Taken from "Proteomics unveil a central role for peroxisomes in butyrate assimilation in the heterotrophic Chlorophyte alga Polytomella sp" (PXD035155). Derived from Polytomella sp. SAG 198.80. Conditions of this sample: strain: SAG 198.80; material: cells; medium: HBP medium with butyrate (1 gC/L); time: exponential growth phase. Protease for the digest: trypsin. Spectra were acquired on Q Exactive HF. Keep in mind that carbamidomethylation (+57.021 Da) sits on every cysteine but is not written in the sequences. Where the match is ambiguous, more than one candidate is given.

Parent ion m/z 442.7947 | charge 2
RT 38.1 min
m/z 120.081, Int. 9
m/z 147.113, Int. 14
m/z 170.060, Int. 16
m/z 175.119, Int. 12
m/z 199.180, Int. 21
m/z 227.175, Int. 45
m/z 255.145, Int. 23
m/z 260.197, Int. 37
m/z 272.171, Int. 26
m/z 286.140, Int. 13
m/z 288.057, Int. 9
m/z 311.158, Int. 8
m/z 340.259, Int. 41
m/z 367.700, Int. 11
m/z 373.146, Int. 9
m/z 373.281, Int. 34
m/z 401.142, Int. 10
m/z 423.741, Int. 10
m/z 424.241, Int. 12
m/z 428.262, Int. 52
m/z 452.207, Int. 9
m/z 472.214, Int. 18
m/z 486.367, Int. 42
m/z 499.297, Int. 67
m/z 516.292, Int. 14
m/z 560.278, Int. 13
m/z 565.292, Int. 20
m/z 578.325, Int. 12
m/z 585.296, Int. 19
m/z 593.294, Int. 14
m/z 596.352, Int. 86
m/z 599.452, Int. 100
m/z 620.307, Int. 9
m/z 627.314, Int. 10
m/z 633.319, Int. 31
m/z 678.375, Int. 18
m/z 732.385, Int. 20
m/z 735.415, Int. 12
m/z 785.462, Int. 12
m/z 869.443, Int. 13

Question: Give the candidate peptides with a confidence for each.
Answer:
1. DGIIIIIK - high, 99%

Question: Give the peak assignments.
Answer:
y1 147.11
y2 260.20
y3 373.28
y4 486.37
y5 599.45
b3 286.14
internal III 340.26